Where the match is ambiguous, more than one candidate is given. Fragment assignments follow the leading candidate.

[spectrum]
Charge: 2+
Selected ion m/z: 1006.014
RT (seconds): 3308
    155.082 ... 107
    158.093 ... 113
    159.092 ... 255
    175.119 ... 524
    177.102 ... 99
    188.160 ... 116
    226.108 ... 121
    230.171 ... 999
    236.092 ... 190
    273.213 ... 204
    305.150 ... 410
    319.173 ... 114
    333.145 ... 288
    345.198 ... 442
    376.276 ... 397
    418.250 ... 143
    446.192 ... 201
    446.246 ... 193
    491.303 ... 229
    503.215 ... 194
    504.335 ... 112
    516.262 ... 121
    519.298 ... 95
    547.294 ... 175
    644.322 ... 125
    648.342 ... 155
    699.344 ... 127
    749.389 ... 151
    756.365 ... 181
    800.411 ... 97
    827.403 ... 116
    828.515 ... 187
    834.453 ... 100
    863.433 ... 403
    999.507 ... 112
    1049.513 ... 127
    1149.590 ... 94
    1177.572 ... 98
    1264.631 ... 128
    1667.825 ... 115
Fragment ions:
  175.119 y1 +R
  834.453 y8
  345.198 b1 +(+229.16)-D
  446.246 b2 +T
  547.294 b3 +T
  648.342 b4 +T
  749.389 b5 +T
  863.433 b6 +N
  1049.513 b7 +W
  1177.572 b8 +Q
  158.093 y1-NH3
  418.250 a2
  519.298 a3
  159.092 immonium W
  230.171 tag ion
Interpretation: (+229.16)-DTTTTNWQMVSATVAR, near certain, 99%
Mods: a TMT 6/10/11-plex tag on the N-terminus

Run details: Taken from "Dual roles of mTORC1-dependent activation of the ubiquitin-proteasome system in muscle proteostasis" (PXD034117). The material is from Mus musculus. Protein digestion was performed with trypsin. Acquisition instrument: Q Exactive HF.